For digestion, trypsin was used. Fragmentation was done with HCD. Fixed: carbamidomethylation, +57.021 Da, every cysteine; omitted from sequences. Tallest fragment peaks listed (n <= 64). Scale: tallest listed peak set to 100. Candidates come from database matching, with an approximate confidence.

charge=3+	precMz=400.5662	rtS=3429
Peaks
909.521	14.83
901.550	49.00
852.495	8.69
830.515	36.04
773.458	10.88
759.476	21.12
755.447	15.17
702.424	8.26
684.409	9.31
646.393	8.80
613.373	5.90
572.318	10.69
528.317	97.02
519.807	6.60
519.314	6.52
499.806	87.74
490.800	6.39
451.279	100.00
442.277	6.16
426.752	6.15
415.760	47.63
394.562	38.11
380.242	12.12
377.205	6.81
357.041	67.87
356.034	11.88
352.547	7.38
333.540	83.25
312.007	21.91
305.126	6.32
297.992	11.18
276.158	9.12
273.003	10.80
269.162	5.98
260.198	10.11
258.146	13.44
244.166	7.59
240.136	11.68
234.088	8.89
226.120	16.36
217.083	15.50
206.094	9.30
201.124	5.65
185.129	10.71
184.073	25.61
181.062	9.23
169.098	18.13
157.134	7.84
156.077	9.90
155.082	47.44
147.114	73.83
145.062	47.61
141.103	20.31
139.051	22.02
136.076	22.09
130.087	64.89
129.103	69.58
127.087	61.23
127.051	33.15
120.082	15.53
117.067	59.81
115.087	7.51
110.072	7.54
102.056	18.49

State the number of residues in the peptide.
The peptide has 12 residues.

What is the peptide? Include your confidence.
GSGPAALRLTEK
Chance of being right: 99%
Next best: -

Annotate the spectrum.
y8(2+): 451.279
y10(2+): 528.317
y9(2+): 499.806
y9(3+): 333.540
y1: 147.114
y1-H2O: 129.103
y1-NH3: 130.087
internal-GP-CO: 127.087
a2: 117.067
y8: 901.550
y7(2+): 415.760
b2: 145.062
internal-GP: 155.082
precursor-H2O(3+): 394.562
y7: 830.515
b2-H2O: 127.051
b3-H2O: 184.073
y6: 759.476
internal-PA-CO: 141.103
imm(E): 102.056
internal-PA: 169.098
internal-GPA: 226.120
y2-H2O: 258.146
y6(2+): 380.242
internal-PAA: 240.136
internal-AL: 185.129
y2: 276.158
y5: 646.393
internal-AL-CO: 157.134
y10(3+): 352.547
y3: 377.205
y10-NH3(2+): 519.807
y10-H2O(2+): 519.314
y9-H2O(2+): 490.800
y8-H2O(2+): 442.277